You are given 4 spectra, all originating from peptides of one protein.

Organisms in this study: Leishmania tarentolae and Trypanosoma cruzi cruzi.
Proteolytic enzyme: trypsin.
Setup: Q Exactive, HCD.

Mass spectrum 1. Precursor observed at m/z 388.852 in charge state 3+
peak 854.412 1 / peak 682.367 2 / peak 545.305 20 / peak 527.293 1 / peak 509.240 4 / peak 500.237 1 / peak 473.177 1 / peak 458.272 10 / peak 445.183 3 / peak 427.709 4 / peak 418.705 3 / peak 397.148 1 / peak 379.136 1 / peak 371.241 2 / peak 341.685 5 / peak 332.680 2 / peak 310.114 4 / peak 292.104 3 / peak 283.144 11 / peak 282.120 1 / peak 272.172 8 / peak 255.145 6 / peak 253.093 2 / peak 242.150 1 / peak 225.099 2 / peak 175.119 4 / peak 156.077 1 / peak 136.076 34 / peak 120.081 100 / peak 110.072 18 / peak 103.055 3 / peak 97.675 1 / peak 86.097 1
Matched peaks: y1 +R (175.119), y2 +P (272.172), y3 +V (371.241), y4 +S (458.272), y5 +S (545.305), y6 +H (682.367), y6++ (341.685), y8 +GD (854.412), y8++ (427.709), y9++ +Y (509.240), y2-NH3 (255.145), y5-H2O (527.293), y6-H2O++ (332.680), y8-H2O++ (418.705), y9-H2O++ (500.237), a2 (283.144), int. HS (225.099), int. DH (253.093), int. GDH (310.114), int. GDHS (397.148), int. YGDH (473.177), imm(H) (110.072), imm(F) (120.081), imm(Y) (136.076)
Best match: FYGDHSSVPR (secure, 99%)

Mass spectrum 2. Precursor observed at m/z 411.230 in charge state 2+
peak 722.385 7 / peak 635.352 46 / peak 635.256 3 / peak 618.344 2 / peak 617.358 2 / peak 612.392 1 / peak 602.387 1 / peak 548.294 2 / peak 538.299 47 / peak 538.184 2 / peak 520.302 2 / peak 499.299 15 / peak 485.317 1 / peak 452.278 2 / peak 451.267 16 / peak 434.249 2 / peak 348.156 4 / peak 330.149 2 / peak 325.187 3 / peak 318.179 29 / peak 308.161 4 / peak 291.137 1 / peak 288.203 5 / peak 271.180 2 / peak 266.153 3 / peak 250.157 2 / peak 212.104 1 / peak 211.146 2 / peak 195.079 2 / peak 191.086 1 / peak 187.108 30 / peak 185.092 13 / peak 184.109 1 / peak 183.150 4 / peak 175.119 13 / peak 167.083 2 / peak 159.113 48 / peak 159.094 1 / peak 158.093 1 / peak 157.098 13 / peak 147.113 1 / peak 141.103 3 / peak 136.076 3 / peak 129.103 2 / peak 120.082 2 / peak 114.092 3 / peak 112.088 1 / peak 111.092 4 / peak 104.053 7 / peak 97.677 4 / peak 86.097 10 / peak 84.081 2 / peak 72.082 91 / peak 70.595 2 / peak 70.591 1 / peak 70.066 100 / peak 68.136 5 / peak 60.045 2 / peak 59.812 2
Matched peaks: y1 +R (175.119), y2 +L (288.203), y3 +Y (451.267), y4 +S (538.299), y5 +P (635.352), y5++ (318.179), y6 +S (722.385), b2 +VS (187.108), y1-NH3 (158.093), y2-NH3 (271.180), b3-H2O (266.153), a2 (159.113), int. SP-CO (157.098), int. SP-H2O (167.083), int. SP (185.092), int. PSY (348.156), imm(S) (60.045), imm(P) (70.066), imm(V) (72.082), imm(L/I) (86.097), imm(R-NH3) (112.088), imm(Y) (136.076)
Best match: VSPSYLR (secure, 99%)

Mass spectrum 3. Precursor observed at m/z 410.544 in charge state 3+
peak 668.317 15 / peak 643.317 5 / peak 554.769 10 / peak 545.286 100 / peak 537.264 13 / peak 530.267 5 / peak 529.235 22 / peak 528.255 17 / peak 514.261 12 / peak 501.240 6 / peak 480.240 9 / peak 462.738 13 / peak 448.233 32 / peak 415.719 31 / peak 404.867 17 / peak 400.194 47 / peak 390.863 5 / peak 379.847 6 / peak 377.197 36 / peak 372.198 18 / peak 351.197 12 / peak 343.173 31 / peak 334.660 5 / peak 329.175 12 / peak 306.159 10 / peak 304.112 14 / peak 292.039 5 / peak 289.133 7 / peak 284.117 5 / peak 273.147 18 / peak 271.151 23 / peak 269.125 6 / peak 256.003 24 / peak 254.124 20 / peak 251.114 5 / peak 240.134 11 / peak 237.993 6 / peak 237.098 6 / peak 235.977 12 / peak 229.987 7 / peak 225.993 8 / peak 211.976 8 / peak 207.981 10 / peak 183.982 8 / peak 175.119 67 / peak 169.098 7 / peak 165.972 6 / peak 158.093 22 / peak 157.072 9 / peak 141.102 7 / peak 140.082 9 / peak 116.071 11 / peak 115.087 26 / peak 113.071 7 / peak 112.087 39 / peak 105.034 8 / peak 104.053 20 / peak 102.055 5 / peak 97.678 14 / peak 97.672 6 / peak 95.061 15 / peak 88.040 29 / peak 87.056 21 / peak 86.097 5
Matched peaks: y1 +R (175.119), y2 +M (306.159), y3 +A (377.197), y4 +A (448.233), y5 +P (545.286), y5++ (273.147), y6++ +R (351.197), y7++ +E (415.719), y8++ +E (480.240), b2 +NR (271.151), b3 +E (400.194), b4 +E (529.235), b5++ +R (343.173), b8++ +PAA (462.738), b9++ +M (528.255), y1-NH3 (158.093), y2-NH3 (289.133), b2-NH3 (254.124), b5-NH3 (668.317), b5-NH3++ (334.660), a1 (87.056), a3 (372.198), a4 (501.240), prec-NH3+++ (404.867), int. PA-CO (141.102), int. PA (169.098), int. PAA (240.134), imm(E) (102.055), imm(M) (104.053), imm(R-NH3) (112.087)
Best match: NREERPAAMR (secure, 99%)

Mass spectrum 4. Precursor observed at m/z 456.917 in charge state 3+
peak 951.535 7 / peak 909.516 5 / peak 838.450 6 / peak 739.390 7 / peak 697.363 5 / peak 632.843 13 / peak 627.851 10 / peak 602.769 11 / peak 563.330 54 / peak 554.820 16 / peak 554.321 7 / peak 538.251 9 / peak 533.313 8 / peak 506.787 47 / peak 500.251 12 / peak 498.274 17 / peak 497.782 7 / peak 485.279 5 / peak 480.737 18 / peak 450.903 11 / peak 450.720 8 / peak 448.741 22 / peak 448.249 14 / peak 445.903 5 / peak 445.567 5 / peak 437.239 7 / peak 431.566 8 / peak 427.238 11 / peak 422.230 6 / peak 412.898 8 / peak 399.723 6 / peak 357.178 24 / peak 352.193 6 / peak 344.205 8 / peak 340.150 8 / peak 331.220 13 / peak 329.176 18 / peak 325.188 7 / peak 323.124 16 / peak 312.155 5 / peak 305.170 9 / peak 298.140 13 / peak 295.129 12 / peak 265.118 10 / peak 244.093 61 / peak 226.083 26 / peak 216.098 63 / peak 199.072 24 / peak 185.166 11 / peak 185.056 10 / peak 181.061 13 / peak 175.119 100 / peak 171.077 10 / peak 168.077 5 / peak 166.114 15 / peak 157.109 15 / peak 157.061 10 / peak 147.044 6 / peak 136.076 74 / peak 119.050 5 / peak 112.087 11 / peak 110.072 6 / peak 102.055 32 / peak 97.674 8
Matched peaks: y1 +R (175.119), y2 +R (331.220), y2++ (166.114), y5++ +RAE (344.205), y8++ +VPE (506.787), y9++ +L (563.330), y10++ +E (627.851), b2 +NE (244.093), b3 +L (357.178), b7 (838.450), y1-H2O (157.109), y6-H2O++ (399.723), y7-H2O++ (448.249), y7-NH3++ (448.741), y8-H2O++ (497.782), y8-NH3++ (498.274), y9-H2O++ (554.321), y9-NH3++ (554.820), b2-H2O (226.083), b3-NH3 (340.150), a2 (216.098), int. PERAER (739.390), imm(E) (102.055), imm(R-NH3) (112.087)
Best match: NELVPERAERR (secure, 99%)

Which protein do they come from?
Mitochondrial small ribosomal subunit Rsm22 (LtaPh_2403200, A0A640KIN5, Leishmania tarentolae).

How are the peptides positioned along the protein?
NREERPAAMR (172-181), NELVPERAERR (655-665), VSPSYLR (818-824), FYGDHSSVPR (855-864).

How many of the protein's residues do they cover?
Of the 1040 residues in the protein, the peptides cover 38, or 4%.